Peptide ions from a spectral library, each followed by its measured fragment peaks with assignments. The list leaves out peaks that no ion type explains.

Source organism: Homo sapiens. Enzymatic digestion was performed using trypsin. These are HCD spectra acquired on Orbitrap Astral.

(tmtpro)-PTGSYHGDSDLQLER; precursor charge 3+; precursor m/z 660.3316
110.0713,"439" [imm(H)]
158.0917,"93" [y1-NH3]
175.1183,"372" [y1]
301.1282,"79" [internal YH]
305.2126,"103" [cleaved tag]
417.2484,"167" [y3]
474.2468,"151" [b6++]
545.3048,"75" [y4]
560.2739,"75" [b8++]
585.2811,"248" [y10++]
603.7847,"101" [b9++]
654.3231,"90" [precursor-H2O+++]
658.3859,"576" [y5]
717.8467,"148" [b11++]
729.8300,"84" [y13-H2O++]
773.4181,"113" [y6]
780.3663,"89" [y14-H2O++]
860.4476,"253" [y7]
975.4757,"177" [y8]
1032.4949,"999" [y9]
1169.5557,"186" [y10]
1458.6586,"135" [y13-H2O]
Probability correct: 0.99

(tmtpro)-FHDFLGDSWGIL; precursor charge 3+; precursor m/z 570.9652
159.0910,"917" [imm(W)]
452.2824,"154" [b1]
482.7621,"629" [b5++]
561.3510,"194" [a2]
568.7888,"999" [b7++]
603.2938,"225" [b8-H2O++]
612.3020,"667" [b8++]
696.3374,"556" [b9-H2O++]
724.8476,"925" [b10-H2O++]
733.8527,"930" [b10++]
790.3914,"211" [b11++]
1021.5433,"290" [b6]
1136.5760,"415" [b7]
Probability correct: 0.98

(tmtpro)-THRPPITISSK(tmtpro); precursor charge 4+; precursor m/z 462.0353
110.0711,"254" [imm(H)]
266.1620,"115" [b4+++]
269.6777,"129" [y2++]
305.2129,"190" [cleaved tag]
350.2172,"179" [b3++]
398.7405,"134" [b4++]
451.3191,"731" [y1]
503.8082,"450" [b6++]
520.3402,"99" [y2-H2O]
538.3505,"402" [y2]
545.3271,"999" [b7-H2O++]
554.3322,"910" [b7++]
610.8792,"272" [b8++]
625.3830,"349" [y3]
Probability correct: 0.95

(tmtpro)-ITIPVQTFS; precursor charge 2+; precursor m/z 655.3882
120.0805,"633" [imm(F)]
169.1330,"205" [internal PV-CO]
197.1285,"78" [internal PV]
202.1181,"45" [internal QT-CO]
212.1016,"166" [internal QT-H2O]
221.1278,"155" [internal TF-CO]
230.1122,"69" [internal QT]
249.1220,"34" [internal TF]
253.1173,"77" [y2]
325.1866,"136" [internal PVQ]
390.3024,"92" [a1]
418.2978,"451" [b1]
501.3368,"313" [b2-H2O]
519.3457,"637" [b2]
604.4384,"206" [a3]
614.4156,"187" [b3-H2O]
632.4268,"999" [b3]
646.3782,"62" [precursor-H2O++]
660.3424,"39" [y6-H2O]
711.4788,"42" [b4-H2O]
729.4785,"77" [b4]
828.5463,"267" [b5]
956.6090,"40" [b6]
Probability correct: 0.99

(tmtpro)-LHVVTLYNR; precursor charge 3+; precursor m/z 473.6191
110.0710,"909" [imm(H)]
136.0759,"213" [imm(Y)]
175.1185,"116" [y1]
278.1807,"999" [b2++]
289.1599,"42" [y2]
305.2146,"182" [cleaved tag]
390.3047,"53" [a1]
418.2973,"880" [b1]
418.7701,"48" [b5-H2O++]
435.1967,"132" [y3-NH3]
452.2237,"181" [y3]
555.3569,"598" [b2]
666.3545,"615" [y5]
765.4264,"645" [y6]
864.4936,"462" [y7]
Probability correct: 0.99